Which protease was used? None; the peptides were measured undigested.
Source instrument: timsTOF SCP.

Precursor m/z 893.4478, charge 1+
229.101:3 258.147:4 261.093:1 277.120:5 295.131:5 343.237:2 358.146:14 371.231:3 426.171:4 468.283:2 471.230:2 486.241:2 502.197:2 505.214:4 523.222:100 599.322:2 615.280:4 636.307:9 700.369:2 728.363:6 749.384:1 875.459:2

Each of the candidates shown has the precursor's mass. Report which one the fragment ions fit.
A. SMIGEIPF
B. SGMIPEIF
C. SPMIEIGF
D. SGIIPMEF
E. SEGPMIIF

D, sequence SGIIPMEF.

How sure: near certain, 99%
Fragment matches: {"229.10": "internal PM", "258.15": "b3", "261.09": "internal ME", "277.12": "y2-H2O", "295.13": "y2", "343.24": "a4", "358.15": "internal PME", "371.23": "b4", "426.17": "y3", "468.28": "b5", "471.23": "internal IPME", "505.21": "y4-H2O", "523.22": "y4", "599.32": "b6", "636.31": "y5", "700.37": "a7", "728.36": "b7", "749.38": "y6"}